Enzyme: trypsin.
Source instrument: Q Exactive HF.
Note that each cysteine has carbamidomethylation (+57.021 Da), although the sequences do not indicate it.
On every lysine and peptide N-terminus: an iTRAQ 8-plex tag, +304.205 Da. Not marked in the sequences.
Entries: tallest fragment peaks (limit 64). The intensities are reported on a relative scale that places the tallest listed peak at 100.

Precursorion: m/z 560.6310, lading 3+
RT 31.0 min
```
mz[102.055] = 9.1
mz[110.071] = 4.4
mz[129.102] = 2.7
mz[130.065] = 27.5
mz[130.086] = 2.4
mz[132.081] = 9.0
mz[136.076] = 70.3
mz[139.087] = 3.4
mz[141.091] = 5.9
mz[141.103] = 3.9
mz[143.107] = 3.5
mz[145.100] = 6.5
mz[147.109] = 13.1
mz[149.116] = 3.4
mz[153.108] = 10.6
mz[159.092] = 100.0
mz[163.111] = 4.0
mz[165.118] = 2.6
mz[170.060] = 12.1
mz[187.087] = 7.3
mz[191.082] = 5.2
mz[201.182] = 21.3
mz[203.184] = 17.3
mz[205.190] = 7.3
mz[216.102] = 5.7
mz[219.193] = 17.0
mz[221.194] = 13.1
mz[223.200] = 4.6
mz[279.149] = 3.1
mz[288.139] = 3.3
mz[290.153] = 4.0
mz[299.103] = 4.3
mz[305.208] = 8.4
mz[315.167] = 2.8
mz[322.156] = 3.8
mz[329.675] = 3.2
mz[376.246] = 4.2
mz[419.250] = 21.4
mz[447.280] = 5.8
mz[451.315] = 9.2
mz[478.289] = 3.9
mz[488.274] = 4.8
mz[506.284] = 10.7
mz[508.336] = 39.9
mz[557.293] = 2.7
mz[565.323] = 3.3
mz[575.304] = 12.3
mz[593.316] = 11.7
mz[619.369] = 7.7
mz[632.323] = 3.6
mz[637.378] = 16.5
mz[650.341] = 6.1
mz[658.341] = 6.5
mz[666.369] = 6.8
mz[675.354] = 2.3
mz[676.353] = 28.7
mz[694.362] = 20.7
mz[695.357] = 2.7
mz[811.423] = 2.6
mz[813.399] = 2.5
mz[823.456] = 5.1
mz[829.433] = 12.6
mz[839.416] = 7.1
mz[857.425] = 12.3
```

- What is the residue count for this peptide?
  9 amino acid residues.

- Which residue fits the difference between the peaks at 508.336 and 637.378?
  Gap: 129.042 | Match: glutamate (E) | Residue mass: 129.043

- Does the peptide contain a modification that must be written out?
  No, none.

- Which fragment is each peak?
  imm. E at 102.06, imm. Y at 136.08, imm. W at 159.09, cleaved tag at 305.21, b1 at 419.25, y1 at 451.32, a2 at 478.29, b2-18 at 488.27, b2 at 506.28, y2 at 508.34, a3 at 565.32, b3-18 at 575.30, b3 at 593.32, y3-18 at 619.37, y3 at 637.38, a4 at 666.37, b4-18 at 676.35, b4 at 694.36, y4 at 823.46, a5 at 829.43, b5-18 at 839.42, b5 at 857.43

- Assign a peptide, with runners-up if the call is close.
  NSSTYWEGK
P(correct): 0.99
Other candidates: none found

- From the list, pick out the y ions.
  y1, y2, y3 and y4.

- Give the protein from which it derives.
  threonine--tRNA ligase (A0A8C2RSY8), residues 280 to 288 (not unique: other genes encoding it, 2).

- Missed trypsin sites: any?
  Count: 0.

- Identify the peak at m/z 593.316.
  The ion b3 gives the peak at m/z 593.316; it corresponds to the first 3 residues (NSS), charge 1+.